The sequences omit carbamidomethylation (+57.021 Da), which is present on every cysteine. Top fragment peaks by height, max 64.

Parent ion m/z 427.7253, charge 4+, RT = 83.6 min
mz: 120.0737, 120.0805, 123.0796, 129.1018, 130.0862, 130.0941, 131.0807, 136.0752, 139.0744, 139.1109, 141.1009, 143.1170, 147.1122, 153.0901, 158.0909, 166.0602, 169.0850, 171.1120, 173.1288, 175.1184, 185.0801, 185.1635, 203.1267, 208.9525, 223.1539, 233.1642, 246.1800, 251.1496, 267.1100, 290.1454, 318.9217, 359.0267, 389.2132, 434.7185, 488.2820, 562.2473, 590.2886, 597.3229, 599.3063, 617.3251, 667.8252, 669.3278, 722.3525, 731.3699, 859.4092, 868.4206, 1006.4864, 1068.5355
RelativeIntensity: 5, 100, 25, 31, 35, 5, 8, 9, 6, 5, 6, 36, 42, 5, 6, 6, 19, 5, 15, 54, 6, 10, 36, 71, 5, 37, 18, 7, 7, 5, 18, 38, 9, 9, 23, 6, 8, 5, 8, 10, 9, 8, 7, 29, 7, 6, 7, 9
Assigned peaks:
mz,ion
175.1184,y1
290.1454,y2
389.2132,y3
488.2820,y4
617.3251,y5
731.3699,y6
868.4206,y7
434.7185,y7++
1068.5355,y9
667.8252,y11++
158.0909,y1-NH3
590.2886,y10-H2O++
233.1642,a2
120.0805,immonium F
First choice: LFLHESIHNEVVDR, very high, 99%
Modified residues: none
Formula: C76H118N22O23
Calculated mass: 1706.8740 Da
Precursor mass error: -1.1 ppm
Share of listed intensity explained: 37%
Backbone bonds with an ion: 9 of 13
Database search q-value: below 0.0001
Protein's organism: Mus musculus
Residues the ladder does not order: L1-L3, H4-E5, S6-I7

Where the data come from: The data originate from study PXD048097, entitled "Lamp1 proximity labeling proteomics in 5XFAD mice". Taxonomy: Mus musculus. Proteins were cut into peptides with trypsin. Acquisition details: instrument Q Exactive, fragmentation HCD.